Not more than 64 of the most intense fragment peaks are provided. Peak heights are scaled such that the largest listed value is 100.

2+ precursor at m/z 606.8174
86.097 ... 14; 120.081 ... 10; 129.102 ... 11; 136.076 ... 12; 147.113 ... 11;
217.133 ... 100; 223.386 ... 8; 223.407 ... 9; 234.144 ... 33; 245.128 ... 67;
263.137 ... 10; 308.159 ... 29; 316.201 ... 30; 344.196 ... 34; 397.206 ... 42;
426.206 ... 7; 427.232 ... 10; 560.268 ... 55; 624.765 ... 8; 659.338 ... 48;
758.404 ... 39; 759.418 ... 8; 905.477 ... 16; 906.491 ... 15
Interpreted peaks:
120.081: imm F
129.102: y1-H2O
136.076: imm Y
147.113: y1
217.133: internal-PF-CO
234.144: y2
245.128: internal-PF
263.137: internal-VY
308.159: b3
344.196: internal-VPF
397.206: y3
560.268: y4
659.338: y5
758.404: y6
905.477: y7
Top hit: [Gln->pyro-Glu]-QVPFVVYYSK
Estimated confidence: confident
Modified residues: cyclisation to pyroglutamate on the N-terminus | Molecular formula: C61H85N11O15 | Monoisotopic mass: 1211.6227 Da | Precursor error: -2.0 ppm | Bond coverage: 7 of 9 | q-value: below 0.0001 | Residues the ladder does not order: Q1-P3

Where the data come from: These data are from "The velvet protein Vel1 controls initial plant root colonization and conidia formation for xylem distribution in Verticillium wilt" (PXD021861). The sample was sourced from Verticillium dahliae JR2. The sample: strain: JR2; material: mycelium; medium: potato dextrose medium; time: 72 h growth; extract: GFP-Trap affinity pull-down. Peptides were produced with trypsin as the protease. The instrument in this experiment was Q Exactive HF. These are deconvoluted peaks, so an ion of higher charge, the precursor included, can appear at its 1+ m/z.